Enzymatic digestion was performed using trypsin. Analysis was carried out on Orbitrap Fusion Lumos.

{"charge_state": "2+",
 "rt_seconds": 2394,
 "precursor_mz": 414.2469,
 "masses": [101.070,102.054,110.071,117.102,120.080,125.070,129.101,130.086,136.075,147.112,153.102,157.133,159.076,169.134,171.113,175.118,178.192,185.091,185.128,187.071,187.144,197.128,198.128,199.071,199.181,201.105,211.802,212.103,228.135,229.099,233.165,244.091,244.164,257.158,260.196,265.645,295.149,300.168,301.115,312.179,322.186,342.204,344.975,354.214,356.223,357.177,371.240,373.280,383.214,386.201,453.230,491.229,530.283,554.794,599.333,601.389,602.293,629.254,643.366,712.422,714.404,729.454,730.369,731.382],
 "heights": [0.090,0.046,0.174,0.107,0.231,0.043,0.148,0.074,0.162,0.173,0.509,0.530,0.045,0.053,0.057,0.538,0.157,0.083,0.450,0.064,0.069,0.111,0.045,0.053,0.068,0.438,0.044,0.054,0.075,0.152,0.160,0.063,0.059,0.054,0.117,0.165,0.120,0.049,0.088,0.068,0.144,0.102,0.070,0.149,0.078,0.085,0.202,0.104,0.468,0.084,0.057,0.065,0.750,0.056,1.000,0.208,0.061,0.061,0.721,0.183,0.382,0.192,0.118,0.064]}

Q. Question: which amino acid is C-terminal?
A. Residue: arginine (R).

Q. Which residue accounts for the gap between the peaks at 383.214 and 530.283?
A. A gap of 147.069 fits phenylalanine (F), residue mass 147.068.

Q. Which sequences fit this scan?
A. LALFAHR
Estimated confidence: 0.99

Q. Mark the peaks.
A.
175.12: y1
312.18: y2
383.21: y3
530.28: y4
265.65: y4²⁺
643.37: y5
322.19: y5²⁺
714.40: y6
185.13: b2
295.15: y2-NH3
157.13: a2
110.07: immonium H
120.08: immonium F